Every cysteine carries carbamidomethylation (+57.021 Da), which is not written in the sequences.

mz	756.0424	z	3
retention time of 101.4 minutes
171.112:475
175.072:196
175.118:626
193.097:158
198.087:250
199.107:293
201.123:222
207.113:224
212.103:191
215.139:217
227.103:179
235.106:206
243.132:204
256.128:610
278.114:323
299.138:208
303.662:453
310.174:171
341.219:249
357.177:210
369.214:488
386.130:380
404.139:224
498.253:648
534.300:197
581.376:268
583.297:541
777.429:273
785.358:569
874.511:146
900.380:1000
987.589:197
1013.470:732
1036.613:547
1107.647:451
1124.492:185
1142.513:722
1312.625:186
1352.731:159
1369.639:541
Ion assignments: 581.38 y5, 1036.61 y10, 1107.65 y11 +A, 1352.73 y13 +NM, 404.14 b4, 386.13 b4-H2O, 175.07 a2
Candidates:
1. DSNSLAYYNMAN(deam)GAVIHLALK (moderate, 80%)
2. anything else (very low, 20%)
Observed mass: 2265.105 Da

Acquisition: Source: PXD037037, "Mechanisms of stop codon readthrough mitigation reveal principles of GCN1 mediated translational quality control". Species listed for the study: Caenorhabditis elegans and Homo sapiens. Enzyme used for proteolysis: trypsin. The fragmentation method was HCD, and the measurements were made on Q Exactive HF.